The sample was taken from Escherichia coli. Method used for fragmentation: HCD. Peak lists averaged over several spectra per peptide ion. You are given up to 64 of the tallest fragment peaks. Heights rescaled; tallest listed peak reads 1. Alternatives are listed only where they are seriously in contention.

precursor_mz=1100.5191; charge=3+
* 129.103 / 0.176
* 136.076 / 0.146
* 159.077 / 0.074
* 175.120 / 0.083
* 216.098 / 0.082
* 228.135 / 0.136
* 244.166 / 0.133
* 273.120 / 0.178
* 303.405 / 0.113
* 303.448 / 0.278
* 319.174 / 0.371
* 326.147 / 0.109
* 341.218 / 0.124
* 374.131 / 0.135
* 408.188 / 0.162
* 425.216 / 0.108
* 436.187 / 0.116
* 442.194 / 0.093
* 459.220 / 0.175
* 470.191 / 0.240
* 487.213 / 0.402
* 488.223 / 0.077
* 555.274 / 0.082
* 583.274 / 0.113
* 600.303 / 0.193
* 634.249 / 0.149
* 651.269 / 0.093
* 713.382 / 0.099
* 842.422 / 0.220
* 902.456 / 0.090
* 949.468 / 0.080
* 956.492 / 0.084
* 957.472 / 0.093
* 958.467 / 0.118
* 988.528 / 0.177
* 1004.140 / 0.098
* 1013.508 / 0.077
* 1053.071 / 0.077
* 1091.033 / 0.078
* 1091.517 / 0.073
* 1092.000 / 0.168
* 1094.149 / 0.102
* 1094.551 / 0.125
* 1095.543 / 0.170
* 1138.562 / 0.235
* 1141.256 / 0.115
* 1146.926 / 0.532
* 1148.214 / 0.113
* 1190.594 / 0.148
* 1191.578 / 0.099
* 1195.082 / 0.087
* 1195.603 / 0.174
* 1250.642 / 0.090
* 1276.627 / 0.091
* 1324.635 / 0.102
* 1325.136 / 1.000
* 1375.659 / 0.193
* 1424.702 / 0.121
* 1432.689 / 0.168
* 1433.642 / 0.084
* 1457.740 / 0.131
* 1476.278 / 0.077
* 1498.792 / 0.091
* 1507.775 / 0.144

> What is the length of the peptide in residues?
29 residues in total.

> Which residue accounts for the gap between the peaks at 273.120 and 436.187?
For a gap of 163.067, the match is tyrosine (Y), with residue mass 163.063.

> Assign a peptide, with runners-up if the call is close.
#1 SANYNTPYLSYINDYGGRPVLSFIC[Carbamidomethyl]N[Deamidated]GSR, 0.99

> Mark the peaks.
136.076 = immonium Y; 159.077 = b2; 175.120 = y1; 273.120 = b3; 319.174 = y3; 408.188 = a4; 436.187 = b4; 634.249 = b6-NH3; 651.269 = b6; 842.422 = y15++; 1013.508 = y18++; 1094.551 = precursor-H2O+++; 1138.562 = y20++; 1195.082 = y21++; 1195.603 = y21++ M+1; 1250.642 = y11; 1276.627 = y22++; 1325.136 = y23++; 1375.659 = y24++; 1424.702 = b25-H2O++; 1432.689 = y25++; 1433.642 = b25++

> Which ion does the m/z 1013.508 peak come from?
m/z 1013.508 = y18++; the last 18 residues (INDYGGRPVLSFICNGSR), charge 2+.